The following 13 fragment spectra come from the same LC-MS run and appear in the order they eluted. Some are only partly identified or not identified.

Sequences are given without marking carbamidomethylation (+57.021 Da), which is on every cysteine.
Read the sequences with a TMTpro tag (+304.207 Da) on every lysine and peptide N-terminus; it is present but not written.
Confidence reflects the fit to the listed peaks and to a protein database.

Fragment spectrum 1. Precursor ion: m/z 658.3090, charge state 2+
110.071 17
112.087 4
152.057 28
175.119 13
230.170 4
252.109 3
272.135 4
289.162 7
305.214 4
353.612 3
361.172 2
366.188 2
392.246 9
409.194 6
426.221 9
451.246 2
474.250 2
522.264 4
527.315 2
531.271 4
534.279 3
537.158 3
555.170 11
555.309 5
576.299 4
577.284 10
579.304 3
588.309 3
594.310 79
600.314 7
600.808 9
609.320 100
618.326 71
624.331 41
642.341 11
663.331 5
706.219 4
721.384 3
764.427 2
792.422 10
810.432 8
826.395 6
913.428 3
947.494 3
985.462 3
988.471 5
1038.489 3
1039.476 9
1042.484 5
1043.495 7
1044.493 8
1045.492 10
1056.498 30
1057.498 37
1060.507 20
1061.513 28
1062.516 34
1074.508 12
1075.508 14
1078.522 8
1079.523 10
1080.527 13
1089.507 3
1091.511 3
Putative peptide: SYS[+79.9663]PAHNR [99%]
Calculated monoisotopic mass: 1314.6043 Da | Cleavages seen: 6 of 7
Peak annotations: 110.071 [imm(H)], 112.087 [imm(R-NH3)], 175.119 [y1], 252.109 [int. HN], 272.135 [y2-NH3], 289.162 [y2], 305.214 [intact tag], 392.246 [b1], 409.194 [y3-NH3], 426.221 [y3], 522.264 [b7-H3PO4++], 527.315 [a2], 555.309 [b2], 577.284 [y5-NH3], 594.310 [y5], 609.320 [prec-H3PO4++], 624.331 [b3-H3PO4], 663.331 [y6-H3PO4], 721.384 [b4-H3PO4], 792.422 [b5-H3PO4], 826.395 [y7-H3PO4]

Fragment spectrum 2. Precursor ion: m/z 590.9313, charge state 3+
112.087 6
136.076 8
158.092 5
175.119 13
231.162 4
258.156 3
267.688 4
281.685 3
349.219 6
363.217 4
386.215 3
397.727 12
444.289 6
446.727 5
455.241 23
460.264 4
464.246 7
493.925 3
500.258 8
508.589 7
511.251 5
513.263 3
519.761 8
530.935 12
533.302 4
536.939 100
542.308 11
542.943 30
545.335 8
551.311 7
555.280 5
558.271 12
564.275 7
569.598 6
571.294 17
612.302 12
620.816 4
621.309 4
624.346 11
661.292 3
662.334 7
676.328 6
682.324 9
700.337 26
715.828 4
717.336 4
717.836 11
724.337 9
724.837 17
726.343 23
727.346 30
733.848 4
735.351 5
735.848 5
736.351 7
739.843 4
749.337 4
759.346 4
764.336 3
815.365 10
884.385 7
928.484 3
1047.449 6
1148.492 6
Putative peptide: RTYS[+79.9663]DEANQM[+15.9949]R [99%]
Calculated monoisotopic mass: 1769.7729 Da | Cleavages seen: 6 of 10 | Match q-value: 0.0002
Peak annotations: 112.087 [imm(R-NH3)], 136.076 [imm(Y)], 158.092 [y1-NH3], 175.119 [y1], 231.162 [b1++], 258.156 [y2-CH4SO], 281.685 [b2++], 363.217 [b3++], 386.215 [y3-CH4SO], 397.727 [b4-H3PO4++], 455.241 [b5-H3PO4++], 500.258 [y4-CH4SO], 519.761 [b6-H3PO4++], 545.335 [b2-NH3], 555.280 [b7-H3PO4++], 558.271 [prec-H3PO4+++], 569.598 [prec-CH4SO+++], 571.294 [y5-CH4SO], 612.302 [b8-H3PO4++], 661.292 [b8++], 676.328 [b9-H3PO4++], 700.337 [y6-CH4SO], 764.336 [y6], 815.365 [y7-CH4SO]

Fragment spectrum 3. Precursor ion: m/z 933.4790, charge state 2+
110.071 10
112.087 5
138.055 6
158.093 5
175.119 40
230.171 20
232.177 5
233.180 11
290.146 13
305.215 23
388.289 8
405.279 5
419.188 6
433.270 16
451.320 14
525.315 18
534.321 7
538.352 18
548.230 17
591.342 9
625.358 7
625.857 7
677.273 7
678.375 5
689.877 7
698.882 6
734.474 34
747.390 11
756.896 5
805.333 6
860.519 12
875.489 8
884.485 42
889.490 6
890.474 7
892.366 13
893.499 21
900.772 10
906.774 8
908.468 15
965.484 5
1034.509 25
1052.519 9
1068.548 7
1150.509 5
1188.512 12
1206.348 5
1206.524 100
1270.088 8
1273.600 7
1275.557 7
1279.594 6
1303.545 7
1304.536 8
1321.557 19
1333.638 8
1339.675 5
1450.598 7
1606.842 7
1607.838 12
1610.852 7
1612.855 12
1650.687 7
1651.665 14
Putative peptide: GTQSTEGS[+79.9663]PVSK [99%]
Calculated monoisotopic mass: 1864.9429 Da | Cleavages seen: 7 of 11
Peak annotations: 305.215 [intact tag], 451.320 [y1], 538.352 [y2], 591.342 [b3], 678.375 [b4], 734.474 [y4], 860.519 [y6-H3PO4], 884.485 [prec-H3PO4++], 908.468 [b6], 965.484 [b7], 1034.509 [b8-H3PO4]

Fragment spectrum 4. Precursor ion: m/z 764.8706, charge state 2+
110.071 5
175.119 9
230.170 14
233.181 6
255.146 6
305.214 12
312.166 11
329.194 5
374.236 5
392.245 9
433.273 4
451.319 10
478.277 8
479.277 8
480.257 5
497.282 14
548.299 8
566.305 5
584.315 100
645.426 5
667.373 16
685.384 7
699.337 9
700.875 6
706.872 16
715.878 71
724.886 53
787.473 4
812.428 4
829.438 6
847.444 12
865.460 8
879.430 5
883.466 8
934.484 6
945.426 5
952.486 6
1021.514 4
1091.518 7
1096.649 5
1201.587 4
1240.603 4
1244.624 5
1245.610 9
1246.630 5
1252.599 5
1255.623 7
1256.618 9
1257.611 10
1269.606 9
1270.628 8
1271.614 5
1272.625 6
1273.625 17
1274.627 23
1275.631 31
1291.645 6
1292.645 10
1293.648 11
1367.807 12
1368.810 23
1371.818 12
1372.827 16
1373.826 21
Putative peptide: SSS[+79.9663]ALDSPAGPR [98%]
Calculated monoisotopic mass: 1527.7255 Da | Cleavages seen: 9 of 11 | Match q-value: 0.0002
Peak annotations: 175.119 [y1], 255.146 [y2-NH3], 305.214 [intact tag], 312.166 [y3-NH3], 329.194 [y3], 392.245 [b1], 479.277 [b2], 480.257 [y5-NH3], 497.282 [y5], 548.299 [b3-H3PO4], 566.305 [y6-H2O], 584.315 [y6], 699.337 [y7], 715.878 [prec-H3PO4++], 812.428 [y8], 847.444 [b6-H3PO4], 865.460 [y9-H2O], 883.466 [y9], 934.484 [b7-H3PO4], 945.426 [b6], 952.486 [y10-H3PO4]

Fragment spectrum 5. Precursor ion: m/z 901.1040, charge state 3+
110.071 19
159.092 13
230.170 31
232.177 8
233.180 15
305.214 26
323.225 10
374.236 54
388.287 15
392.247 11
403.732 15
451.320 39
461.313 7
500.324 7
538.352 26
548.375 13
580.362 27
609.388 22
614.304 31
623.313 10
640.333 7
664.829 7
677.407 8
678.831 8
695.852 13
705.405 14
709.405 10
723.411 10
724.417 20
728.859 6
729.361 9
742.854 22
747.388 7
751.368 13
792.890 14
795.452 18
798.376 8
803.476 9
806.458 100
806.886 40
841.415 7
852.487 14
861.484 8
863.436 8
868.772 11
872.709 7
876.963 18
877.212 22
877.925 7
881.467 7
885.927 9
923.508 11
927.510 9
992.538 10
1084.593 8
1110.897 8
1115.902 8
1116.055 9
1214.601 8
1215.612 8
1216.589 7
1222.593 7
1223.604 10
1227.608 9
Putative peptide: SPPHHSGFQQY[+79.9663]QQADASK [45%]; alternatively SPPHHS[+79.9663]GFQQYQQADASK [45%]; alternatively S[+79.9663]PPHHSGFQQYQQADASK [10%]
Peak annotations for the leading candidate: 110.071 [imm(H)], 305.214 [intact tag], 392.247 [b1], 451.320 [y1], 538.352 [y2], 609.388 [y3], 640.333 [b9++], 695.852 [b10-NH3++], 705.405 [b4-H2O], 723.411 [b4], 724.417 [y4], 795.452 [y5], 923.508 [y6]

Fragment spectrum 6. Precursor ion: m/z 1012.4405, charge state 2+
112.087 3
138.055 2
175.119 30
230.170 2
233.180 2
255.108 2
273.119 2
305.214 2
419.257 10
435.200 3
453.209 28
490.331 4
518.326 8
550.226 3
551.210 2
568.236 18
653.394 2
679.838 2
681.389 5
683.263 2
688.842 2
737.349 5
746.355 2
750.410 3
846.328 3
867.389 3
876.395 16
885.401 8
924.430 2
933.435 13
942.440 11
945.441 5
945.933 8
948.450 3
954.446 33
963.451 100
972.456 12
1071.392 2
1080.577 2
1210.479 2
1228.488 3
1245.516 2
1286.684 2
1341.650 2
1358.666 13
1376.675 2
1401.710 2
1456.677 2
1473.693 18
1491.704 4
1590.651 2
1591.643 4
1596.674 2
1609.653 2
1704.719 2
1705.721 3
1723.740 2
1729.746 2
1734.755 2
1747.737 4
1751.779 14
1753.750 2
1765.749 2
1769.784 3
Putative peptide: NVYS[+79.9663]SSRYDDYDR [45%]; alternatively NVYSS[+79.9663]SRYDDYDR [25%]; alternatively NVYSSS[+79.9663]RYDDYDR [25%]
Peak annotations for the leading candidate: 112.087 [imm(R-NH3)], 175.119 [y1], 273.119 [y2-NH3], 305.214 [intact tag], 419.257 [b1], 435.200 [y3-H2O], 453.209 [y3], 490.331 [a2], 518.326 [b2], 550.226 [y4-H2O], 551.210 [y4-NH3], 568.236 [y4], 653.394 [a3], 679.838 [b9-H3PO4++], 681.389 [b3], 683.263 [y5], 737.349 [b10-H3PO4++], 750.410 [b4-H3PO4], 846.328 [y6], 876.395 [b12-H3PO4++], 963.451 [prec-H3PO4++], 1080.577 [b7-H3PO4], 1245.516 [y10-H3PO4], 1358.666 [b9-H3PO4], 1473.693 [b10-H3PO4], 1751.779 [b12-H3PO4]

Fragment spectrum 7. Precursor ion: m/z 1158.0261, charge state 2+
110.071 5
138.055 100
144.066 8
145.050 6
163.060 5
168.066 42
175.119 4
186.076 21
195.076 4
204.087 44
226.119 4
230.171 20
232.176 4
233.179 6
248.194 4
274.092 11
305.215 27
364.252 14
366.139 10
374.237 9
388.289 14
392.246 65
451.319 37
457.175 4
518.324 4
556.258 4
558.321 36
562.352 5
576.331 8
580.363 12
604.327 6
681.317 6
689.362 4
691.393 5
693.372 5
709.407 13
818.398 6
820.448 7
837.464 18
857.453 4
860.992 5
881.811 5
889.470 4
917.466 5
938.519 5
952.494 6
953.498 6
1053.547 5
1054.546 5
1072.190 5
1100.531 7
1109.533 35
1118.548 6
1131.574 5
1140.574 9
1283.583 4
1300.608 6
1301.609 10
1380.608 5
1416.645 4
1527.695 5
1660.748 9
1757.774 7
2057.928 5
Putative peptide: SPS[+79.9663]PFDCSTDQEEK [98%]
Calculated monoisotopic mass: 2314.0322 Da | Cleavages seen: 9 of 13 | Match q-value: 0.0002
Peak annotations: 305.215 [intact tag], 364.252 [a1], 392.246 [b1], 451.319 [y1], 558.321 [b3-H3PO4], 562.352 [y2-H2O], 580.363 [y2], 691.393 [y3-H2O], 709.407 [y3], 837.464 [y4], 917.466 [b6-H3PO4], 952.494 [y5], 953.498 [y5 13C], 1053.547 [y6], 1054.546 [y6 13C], 1140.574 [y7], 1283.583 [y8-NH3], 1300.608 [y8], 1380.608 [b10-H3PO4]

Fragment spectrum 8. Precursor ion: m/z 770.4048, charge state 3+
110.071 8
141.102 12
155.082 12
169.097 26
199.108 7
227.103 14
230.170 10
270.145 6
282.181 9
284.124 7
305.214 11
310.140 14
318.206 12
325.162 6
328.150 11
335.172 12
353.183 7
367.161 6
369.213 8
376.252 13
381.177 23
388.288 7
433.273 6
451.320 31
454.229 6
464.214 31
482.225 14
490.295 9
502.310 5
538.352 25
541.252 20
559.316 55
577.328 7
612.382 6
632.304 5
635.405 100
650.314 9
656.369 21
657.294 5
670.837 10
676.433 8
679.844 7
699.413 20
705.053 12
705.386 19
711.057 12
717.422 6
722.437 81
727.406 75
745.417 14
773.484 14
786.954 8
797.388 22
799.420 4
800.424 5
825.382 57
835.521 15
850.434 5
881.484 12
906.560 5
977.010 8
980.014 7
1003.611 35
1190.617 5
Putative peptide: AGGS[+79.9663]PAPGPETPAISPSK [98%]
Calculated monoisotopic mass: 2308.1961 Da | Cleavages seen: 12 of 17 | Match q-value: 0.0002
Peak annotations: 141.102 [int. PA-CO], 155.082 [int. PG], 169.097 [int. PA], 199.108 [int. TP], 227.103 [int. PE], 270.145 [int. TPA], 282.181 [int. PAI], 284.124 [int. GPE], 305.214 [intact tag], 310.140 [int. PET-H2O], 318.206 [y3++], 328.150 [int. PET], 369.213 [int. PAIS], 376.252 [b1], 381.177 [int. PGPE], 433.273 [b2], 451.320 [y1], 482.225 [int. PGPET], 490.295 [b3], 502.310 [y7++], 538.352 [y2], 559.316 [b4-H3PO4], 635.405 [y3], 656.369 [b5-H3PO4], 657.294 [b4], 722.437 [y4], 727.406 [b6-H3PO4], 797.388 [a6], 825.382 [b6], 835.521 [y5], 881.484 [b8-H3PO4], 906.560 [y6], 1003.611 [y7]

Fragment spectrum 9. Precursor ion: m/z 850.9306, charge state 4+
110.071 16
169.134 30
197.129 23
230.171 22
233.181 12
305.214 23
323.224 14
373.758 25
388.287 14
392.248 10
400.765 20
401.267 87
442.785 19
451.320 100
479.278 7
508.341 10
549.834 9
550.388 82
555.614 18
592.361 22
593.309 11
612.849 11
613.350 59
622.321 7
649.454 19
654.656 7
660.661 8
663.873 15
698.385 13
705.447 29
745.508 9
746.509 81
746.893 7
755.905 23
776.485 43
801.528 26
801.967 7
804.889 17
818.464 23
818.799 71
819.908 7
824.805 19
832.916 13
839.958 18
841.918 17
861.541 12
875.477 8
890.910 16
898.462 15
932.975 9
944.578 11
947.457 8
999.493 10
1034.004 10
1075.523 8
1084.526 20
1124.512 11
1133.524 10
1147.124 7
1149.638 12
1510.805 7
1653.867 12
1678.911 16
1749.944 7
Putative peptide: EEETKTS[+79.9663]NGDLSDSTVSADPVVK [60%]; alternatively EEETKTSNGDLS[+79.9663]DSTVSADPVVK [10%]; alternatively EEETKTSNGDLSDSTVS[+79.9663]ADPVVK [5%]; alternatively EEETKTSNGDLSDS[+79.9663]TVSADPVVK [5%]; alternatively something else [20%]
Peak annotations for the leading candidate: 305.214 [intact tag], 373.758 [y4++], 451.320 [y1], 550.388 [y2], 613.350 [b5++], 649.454 [y3], 663.873 [b6++], 698.385 [b7-H3PO4++], 746.509 [y4], 861.541 [y5], 1133.524 [b15-NH3++]

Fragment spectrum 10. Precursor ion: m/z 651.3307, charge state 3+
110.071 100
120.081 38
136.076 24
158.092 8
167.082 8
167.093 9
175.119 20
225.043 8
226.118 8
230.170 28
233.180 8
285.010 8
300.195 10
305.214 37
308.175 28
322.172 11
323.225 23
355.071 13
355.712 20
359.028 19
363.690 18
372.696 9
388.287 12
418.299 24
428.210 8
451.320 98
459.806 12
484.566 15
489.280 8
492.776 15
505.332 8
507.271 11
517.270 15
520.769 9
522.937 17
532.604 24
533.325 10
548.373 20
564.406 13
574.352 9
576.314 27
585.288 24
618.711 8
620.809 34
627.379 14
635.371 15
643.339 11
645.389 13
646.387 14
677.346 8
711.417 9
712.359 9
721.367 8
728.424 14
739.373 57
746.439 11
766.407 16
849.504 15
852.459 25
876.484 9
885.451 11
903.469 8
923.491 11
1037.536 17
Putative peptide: LSS[+79.9663]ATANALYSSNLR [80%]; alternatively LSSAT[+79.9663]ANALYSSNLR [15%]
Peak annotations for the leading candidate: 136.076 [imm(Y)], 158.092 [y1-NH3], 175.119 [y1], 305.214 [intact tag], 418.299 [b1], 489.280 [y4], 505.332 [b2], 574.352 [b3-H3PO4], 576.314 [y5], 645.389 [b4-H3PO4], 721.367 [y6-H2O], 739.373 [y6], 746.439 [b5-H3PO4], 852.459 [y7], 923.491 [y8], 1037.536 [y9]

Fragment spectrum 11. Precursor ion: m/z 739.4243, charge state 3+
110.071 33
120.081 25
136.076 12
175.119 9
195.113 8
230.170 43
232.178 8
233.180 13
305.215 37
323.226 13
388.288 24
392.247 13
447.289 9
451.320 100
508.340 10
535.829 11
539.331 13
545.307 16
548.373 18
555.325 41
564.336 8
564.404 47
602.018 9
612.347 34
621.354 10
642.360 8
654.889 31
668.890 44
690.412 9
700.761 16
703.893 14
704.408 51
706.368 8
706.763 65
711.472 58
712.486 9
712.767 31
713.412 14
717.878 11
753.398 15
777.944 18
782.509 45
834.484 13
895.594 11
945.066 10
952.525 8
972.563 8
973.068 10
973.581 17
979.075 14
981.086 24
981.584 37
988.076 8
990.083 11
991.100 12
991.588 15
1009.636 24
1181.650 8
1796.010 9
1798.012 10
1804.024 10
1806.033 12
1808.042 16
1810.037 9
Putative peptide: SKS[+79.9663]TDNLAFLK [90%]; alternatively S[+79.9663]KSTDNLAFLK [5%]
Calculated monoisotopic mass: 2215.2435 Da | Cleavages seen: 7 of 10
Peak annotations for the leading candidate: 120.081 [imm(F)], 305.215 [intact tag], 392.247 [b1], 447.289 [b3-H3PO4++], 451.320 [y1], 555.325 [b5-H3PO4++], 564.404 [y2], 612.347 [b6-H3PO4++], 668.890 [b7-H3PO4++], 704.408 [b8-H3PO4++], 706.763 [prec-H3PO4+++], 711.472 [y3], 717.878 [b7++], 753.398 [b8++], 777.944 [b9-H3PO4++], 782.509 [y4], 834.484 [b10-H3PO4++], 895.594 [y5], 1009.636 [y6]

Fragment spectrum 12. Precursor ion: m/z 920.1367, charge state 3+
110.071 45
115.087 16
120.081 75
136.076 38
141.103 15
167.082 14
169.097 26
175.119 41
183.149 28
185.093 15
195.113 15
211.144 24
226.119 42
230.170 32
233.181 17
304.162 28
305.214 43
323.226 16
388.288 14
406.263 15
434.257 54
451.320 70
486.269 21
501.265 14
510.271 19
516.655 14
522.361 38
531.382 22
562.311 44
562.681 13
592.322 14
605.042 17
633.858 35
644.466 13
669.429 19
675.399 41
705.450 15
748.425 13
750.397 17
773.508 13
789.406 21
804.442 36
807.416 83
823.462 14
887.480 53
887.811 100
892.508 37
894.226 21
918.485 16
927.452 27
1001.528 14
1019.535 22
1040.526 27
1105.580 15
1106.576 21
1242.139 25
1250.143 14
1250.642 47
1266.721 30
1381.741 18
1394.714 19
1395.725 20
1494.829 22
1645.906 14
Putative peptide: EQLENTFLDYANKLS[+79.9663]ER [99%]
Calculated monoisotopic mass: 2757.3872 Da | Cleavages seen: 9 of 16
Peak annotations: 120.081 [imm(F)], 136.076 [imm(Y)], 175.119 [y1], 304.162 [y2], 305.214 [intact tag], 406.263 [a1], 434.257 [b1], 486.269 [y4-H3PO4], 562.311 [b2], 633.858 [y8-H3PO4++], 675.399 [b3], 804.442 [b4], 887.480 [prec-H3PO4+++], 887.811 [prec-H3PO4+++ 13C], 918.485 [b5], 1001.528 [b6-H2O], 1019.535 [b6], 1266.721 [y8-H3PO4], 1381.741 [y9-H3PO4], 1394.714 [b9], 1395.725 [b9 13C], 1494.829 [y10-H3PO4]

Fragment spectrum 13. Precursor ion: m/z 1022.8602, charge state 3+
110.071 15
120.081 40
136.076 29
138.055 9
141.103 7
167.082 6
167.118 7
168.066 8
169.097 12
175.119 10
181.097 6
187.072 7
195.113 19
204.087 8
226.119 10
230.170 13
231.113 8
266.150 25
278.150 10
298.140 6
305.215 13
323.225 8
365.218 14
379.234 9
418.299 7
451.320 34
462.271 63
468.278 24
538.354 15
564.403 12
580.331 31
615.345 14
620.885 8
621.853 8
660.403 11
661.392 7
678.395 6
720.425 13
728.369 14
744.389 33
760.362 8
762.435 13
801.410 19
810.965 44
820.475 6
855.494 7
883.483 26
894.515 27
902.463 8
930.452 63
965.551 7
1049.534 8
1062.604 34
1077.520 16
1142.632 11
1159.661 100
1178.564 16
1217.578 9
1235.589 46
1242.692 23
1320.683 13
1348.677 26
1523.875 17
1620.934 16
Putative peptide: YFEGEFTGLPPALT[+79.9663]PPAPHSLLTAR [99%]
Calculated monoisotopic mass: 3065.5588 Da | Cleavages seen: 15 of 24 | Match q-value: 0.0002
Peak annotations: 110.071 [imm(H)], 120.081 [imm(F)], 136.076 [imm(Y)], 141.103 [int. PA-CO], 167.118 [int. PP-CO], 169.097 [int. PA], 175.119 [y1], 187.072 [int. EG], 195.113 [int. PP], 266.150 [int. PPA], 305.215 [intact tag], 365.218 [int. GLPP], 379.234 [int. LPPA], 468.278 [b1], 580.331 [y11++], 615.345 [b2], 621.853 [y12-H3PO4++], 660.403 [y6], 678.395 [y13-H3PO4++], 744.389 [b3], 762.435 [y15-H3PO4++], 801.410 [b4], 810.965 [y16-H3PO4++], 894.515 [y8], 902.463 [a5], 930.452 [b5], 965.551 [y9], 1062.604 [y10], 1077.520 [b6], 1142.632 [y11-NH3], 1159.661 [y11], 1178.564 [b7], 1217.578 [b8-H2O], 1235.589 [b8], 1242.692 [y12-H3PO4], 1320.683 [a9], 1348.677 [b9], 1523.875 [y15-H3PO4], 1620.934 [y16-H3PO4]

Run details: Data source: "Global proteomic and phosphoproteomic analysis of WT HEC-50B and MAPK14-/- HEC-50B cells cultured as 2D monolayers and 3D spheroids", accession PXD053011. The analysed material came from Homo sapiens. Sample details: strain: HEC-50B; material: cells; time: 12 days culture; extract: phosphopeptides (Fe-NTA enrichment); mixed conditions: wild type and MAPK14 knockout, 2D monolayer and 3D spheroid; fraction: 4. The sample was digested using trypsin. MS/MS on Orbitrap Exploris 480, fragmentation by HCD.